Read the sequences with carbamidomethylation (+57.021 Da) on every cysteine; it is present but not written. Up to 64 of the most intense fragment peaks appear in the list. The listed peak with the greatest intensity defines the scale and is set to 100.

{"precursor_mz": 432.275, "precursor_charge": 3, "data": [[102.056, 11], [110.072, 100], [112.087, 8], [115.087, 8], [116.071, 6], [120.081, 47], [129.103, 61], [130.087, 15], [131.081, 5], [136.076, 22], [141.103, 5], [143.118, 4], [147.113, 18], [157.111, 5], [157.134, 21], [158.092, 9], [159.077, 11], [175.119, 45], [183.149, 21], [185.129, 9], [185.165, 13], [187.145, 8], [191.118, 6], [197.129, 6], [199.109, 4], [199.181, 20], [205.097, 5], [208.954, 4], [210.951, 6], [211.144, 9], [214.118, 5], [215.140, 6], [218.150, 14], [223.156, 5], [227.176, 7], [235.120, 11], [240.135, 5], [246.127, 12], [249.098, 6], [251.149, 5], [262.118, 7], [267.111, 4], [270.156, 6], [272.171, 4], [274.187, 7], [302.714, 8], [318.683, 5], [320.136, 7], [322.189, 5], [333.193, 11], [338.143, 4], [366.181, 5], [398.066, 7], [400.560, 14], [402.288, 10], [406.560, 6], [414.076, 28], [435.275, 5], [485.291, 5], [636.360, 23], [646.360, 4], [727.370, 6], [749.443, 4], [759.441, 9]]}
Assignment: IIVPIIEDVRK
P(correct): 90%
Could also be: none found
Modifications: none
Molecular formula: C60H107N15O16
Share of listed intensity explained: 21%
Cleavages seen: 6 of 10
Source protein: Histidine biosynthesis trifunctional protein (his-3, P07685)
Position in protein: 463-473
Precursor neutral mass: 1293.803 Da
Residues the ladder does not order: P4-I5, E7-D8, V9-R10
Ions assigned:
- 102.06: E immonium
- 112.09: R-17 immonium
- 129.10: y1-18
- 130.09: y1-17
- 147.11: y1
- 199.18: a2
- 227.18: b2
- 402.29: y3
- 485.29: y8(2+)
- 646.36: y5
- 759.44: y6

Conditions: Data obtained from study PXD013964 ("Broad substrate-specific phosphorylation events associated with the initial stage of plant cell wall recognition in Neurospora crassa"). Sample origin: Neurospora crassa. The protein sample was treated with trypsin for digestion. MS instrument: Q Exactive.